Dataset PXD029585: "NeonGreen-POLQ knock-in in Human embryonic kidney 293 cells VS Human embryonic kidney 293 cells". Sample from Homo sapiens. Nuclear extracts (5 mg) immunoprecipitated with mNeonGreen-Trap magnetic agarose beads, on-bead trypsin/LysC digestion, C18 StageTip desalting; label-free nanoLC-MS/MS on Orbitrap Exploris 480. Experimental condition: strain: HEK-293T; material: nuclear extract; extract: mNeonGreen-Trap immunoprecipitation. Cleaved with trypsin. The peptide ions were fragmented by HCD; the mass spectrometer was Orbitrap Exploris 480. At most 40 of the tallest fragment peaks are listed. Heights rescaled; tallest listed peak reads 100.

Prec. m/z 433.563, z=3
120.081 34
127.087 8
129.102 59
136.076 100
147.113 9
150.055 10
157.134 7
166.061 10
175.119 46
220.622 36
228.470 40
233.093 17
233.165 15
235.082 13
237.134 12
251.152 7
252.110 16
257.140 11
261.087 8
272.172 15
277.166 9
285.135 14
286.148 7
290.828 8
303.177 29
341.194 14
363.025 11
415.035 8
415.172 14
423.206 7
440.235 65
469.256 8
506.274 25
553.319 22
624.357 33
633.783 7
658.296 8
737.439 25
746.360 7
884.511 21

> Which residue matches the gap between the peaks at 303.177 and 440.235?
The spacing of 137.058 matches histidine (H), whose residue mass is 137.059.

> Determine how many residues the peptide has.
10 amino acid residues.

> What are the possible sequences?
YNHFLAIHQR (0.99)

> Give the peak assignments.
imm F 120.081
imm Y 136.076
y1 175.119
y3 2+ 220.622
internal IH 251.152
internal NH 252.110
internal HF-CO 257.140
b2-NH3 261.087
y4 2+ 277.166
internal HF 285.135
y2-NH3 286.148
y2 303.177
y8 3+ 341.194
b3 415.172
y3-NH3 423.206
y3 440.235
internal HFLA 469.256
y4 553.319
y5 624.357
b5-NH3 658.296
y6 737.439
b6 746.360
y7 884.511